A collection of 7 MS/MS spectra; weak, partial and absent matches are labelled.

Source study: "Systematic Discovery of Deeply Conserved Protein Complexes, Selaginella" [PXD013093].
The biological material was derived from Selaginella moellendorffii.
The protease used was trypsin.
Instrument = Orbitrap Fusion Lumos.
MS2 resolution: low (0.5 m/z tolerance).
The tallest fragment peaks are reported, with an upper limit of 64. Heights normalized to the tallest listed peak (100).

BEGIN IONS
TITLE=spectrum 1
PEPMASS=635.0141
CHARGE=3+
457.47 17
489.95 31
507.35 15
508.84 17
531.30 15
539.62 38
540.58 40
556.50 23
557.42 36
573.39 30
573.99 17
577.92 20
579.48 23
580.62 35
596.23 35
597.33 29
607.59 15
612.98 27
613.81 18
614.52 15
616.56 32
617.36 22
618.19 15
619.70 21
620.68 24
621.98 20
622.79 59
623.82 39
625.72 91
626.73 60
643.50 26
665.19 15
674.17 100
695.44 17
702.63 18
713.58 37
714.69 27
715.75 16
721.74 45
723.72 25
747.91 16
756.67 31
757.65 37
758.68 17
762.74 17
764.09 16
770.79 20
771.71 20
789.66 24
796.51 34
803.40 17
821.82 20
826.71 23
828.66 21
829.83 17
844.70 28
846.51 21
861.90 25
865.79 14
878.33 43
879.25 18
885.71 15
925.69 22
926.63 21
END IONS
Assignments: no ion series assigned
Leading candidate: unassigned
Measured neutral mass: 1902.020 Da

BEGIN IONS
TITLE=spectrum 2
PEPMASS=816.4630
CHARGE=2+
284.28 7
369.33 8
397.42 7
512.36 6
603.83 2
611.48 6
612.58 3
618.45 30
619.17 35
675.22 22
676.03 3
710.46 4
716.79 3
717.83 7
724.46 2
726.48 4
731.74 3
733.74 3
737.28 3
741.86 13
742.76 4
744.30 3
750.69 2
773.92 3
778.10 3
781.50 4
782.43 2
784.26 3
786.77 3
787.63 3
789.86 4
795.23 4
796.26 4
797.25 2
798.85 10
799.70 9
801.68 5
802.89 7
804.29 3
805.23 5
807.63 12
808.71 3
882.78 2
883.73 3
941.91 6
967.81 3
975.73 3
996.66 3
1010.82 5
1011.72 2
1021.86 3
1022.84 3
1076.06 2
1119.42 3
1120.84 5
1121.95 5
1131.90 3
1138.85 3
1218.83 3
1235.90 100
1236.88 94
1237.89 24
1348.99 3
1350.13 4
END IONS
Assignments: b3 284.28 | a4 369.33 | b4 397.42 | y3 512.36 | y4 611.48 | y4 iso1 612.58 | y10^2 618.45 | y11^2 675.22 | y5 710.46 | b7 750.69 | y6 781.50 | y6 iso1 782.43 | precursor-H2O^2 807.63 | y8 1010.82 | y8 iso1 1011.72 | b10 1021.86 | b11 1120.84 | b11 iso1 1121.95 | y9 1138.85 | y10-NH3 1218.83 | y10 1235.90 | y10 iso1 1236.88 | y11 1348.99
Leading candidate: IGIIPQQTAVVW(diox)FK, probability 90%
Precursor error: +1.9 ppm
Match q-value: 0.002
Measured neutral mass: 1630.911 Da
Order taken from the database: I1-I3, W12-K14

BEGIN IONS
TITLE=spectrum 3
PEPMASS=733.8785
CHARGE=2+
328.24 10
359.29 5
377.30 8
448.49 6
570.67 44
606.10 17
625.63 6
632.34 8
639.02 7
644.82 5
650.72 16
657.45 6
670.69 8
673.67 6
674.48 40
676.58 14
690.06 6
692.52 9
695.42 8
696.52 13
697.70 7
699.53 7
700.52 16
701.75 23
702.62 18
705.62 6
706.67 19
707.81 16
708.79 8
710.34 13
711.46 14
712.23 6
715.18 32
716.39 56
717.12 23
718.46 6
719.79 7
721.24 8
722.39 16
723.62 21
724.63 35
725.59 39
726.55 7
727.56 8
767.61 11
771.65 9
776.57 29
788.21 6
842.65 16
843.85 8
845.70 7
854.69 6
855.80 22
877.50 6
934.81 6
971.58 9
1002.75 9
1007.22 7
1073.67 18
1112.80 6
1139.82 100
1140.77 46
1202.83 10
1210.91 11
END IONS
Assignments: b5 328.24 | y11^2 570.67 | y12^2 606.10 | b8 625.63 | b9 696.52 | b9 iso1 697.70 | y6 700.52 | precursor-H2O^2 724.63 | b10 767.61 | y7 771.65 | y8 842.65 | y8 iso1 843.85 | y9 971.58 | y11 1139.82 | y11 iso1 1140.77 | y12 1210.91
Leading candidate: AGGAAPAEAAPVVEEK, probability 50%; else other, probability 50%
Measured neutral mass: 1465.742 Da

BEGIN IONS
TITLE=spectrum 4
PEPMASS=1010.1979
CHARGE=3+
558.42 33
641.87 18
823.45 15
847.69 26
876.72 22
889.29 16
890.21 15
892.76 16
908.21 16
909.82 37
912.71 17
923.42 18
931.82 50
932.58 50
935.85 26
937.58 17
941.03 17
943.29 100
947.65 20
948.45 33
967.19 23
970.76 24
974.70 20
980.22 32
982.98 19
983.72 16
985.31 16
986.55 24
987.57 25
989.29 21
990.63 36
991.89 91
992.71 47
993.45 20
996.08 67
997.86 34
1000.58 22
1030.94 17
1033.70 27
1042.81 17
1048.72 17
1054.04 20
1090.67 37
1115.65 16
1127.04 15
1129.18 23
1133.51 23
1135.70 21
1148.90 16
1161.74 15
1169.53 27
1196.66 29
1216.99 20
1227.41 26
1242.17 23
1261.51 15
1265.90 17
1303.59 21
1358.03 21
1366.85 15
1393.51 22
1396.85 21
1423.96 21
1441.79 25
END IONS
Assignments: y4 558.42 | b9 970.76 | b20-H2O^2 989.29 | y9 1033.70 | b21^2 1048.72
Leading candidate: TVPADM(ox)LLLAGTAIANEALLTGESTPQWK via the M+1 peak, probability 45%; else other, probability 55%
Measured neutral mass: 3027.572 Da (M+1 peak)

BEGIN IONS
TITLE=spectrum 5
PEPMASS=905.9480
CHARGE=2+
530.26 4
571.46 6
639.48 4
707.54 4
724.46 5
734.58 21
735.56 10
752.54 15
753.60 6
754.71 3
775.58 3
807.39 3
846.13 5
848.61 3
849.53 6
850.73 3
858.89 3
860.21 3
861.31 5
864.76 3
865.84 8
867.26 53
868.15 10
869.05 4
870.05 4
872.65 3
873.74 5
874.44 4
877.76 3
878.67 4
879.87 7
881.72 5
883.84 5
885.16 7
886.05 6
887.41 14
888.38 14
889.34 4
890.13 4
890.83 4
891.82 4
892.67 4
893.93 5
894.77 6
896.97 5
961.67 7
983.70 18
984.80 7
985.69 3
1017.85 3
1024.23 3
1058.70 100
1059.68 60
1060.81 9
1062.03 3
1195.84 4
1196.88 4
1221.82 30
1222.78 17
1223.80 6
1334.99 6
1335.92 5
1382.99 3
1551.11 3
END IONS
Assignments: b6-H2O 571.46 | b7-H2O 734.58 | b7-H2O iso1 735.56 | b7 752.54 | b7 iso1 753.60 | b8 849.53 | b8 iso1 850.73 | y9 961.67 | y10 1058.70 | y10 iso1 1059.68 | y11 1221.82 | y11 iso1 1222.78
Leading candidate: FGSIAIYPPPEGGYEGR via the M+1 peak, probability 60%; else other, probability 40%
Measured neutral mass: 1809.881 Da (M+1 peak)

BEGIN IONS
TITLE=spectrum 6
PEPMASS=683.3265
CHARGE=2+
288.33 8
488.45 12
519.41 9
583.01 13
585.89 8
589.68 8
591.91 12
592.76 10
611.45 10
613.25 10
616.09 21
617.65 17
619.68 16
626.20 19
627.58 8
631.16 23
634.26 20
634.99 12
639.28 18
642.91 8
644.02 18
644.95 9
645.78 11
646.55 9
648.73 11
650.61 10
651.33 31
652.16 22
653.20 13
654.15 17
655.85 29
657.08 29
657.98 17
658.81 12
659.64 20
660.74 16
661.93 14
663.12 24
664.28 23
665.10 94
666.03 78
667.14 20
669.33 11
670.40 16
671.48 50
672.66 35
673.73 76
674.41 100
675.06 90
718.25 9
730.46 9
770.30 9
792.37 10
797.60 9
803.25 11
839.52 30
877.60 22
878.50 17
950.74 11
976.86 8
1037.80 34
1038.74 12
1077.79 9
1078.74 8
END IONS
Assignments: no ion series assigned
Leading candidate: unidentified
Measured neutral mass: 1364.638 Da

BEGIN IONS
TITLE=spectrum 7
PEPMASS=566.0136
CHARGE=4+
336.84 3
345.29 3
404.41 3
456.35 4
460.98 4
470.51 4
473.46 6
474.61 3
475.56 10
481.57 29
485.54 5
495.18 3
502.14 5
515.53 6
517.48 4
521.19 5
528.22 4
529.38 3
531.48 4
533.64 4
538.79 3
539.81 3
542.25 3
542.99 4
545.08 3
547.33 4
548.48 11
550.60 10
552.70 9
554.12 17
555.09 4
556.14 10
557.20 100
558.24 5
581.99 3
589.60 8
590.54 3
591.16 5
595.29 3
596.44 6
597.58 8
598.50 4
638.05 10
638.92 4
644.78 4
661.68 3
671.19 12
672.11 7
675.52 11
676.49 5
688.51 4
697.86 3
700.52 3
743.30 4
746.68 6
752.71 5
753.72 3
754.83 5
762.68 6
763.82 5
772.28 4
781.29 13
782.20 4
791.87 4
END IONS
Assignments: y3 345.29 | y4 473.46 | y11^2 671.19 | y6 675.52 | y6 iso1 676.49 | b6 700.52 | y13^2 781.29
Leading candidate: DVHNAYGYYFHM(ox)ATTQGLR via the M+1 peak, probability 98%
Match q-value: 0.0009
Measured neutral mass: 2260.025 Da (M+1 peak)
Order taken from the database: D1-Y6, G7-Y8, Y9-A13, G17-R19